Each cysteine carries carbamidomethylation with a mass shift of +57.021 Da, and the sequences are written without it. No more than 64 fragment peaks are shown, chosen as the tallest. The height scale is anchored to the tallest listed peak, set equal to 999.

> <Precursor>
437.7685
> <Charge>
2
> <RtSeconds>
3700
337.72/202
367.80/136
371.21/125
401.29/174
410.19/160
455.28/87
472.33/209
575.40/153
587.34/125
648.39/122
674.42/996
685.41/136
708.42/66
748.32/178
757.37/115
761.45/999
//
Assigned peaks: {"y3+ +LIR": 401.29, "y4+ +A": 472.33, "y6+ +TT": 674.42, "y6++": 337.72, "y7+ +S": 761.45, "b6+": 587.34}
Candidate: ISTTALIR, probability 90%
Elemental formula: C38H71N11O12; Theoretical neutral mass: 873.5284 Da; Precursor error: -6.8 ppm; Cleavages seen: 5 of 7; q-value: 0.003; Termini: one end was not made by the enzyme

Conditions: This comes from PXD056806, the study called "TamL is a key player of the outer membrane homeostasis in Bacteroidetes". Source species: Flavobacterium johnsoniae. Recorded for this sample: medium: CYE medium. Proteins were proteolysed with trypsin. Spectra from timsTOF Pro.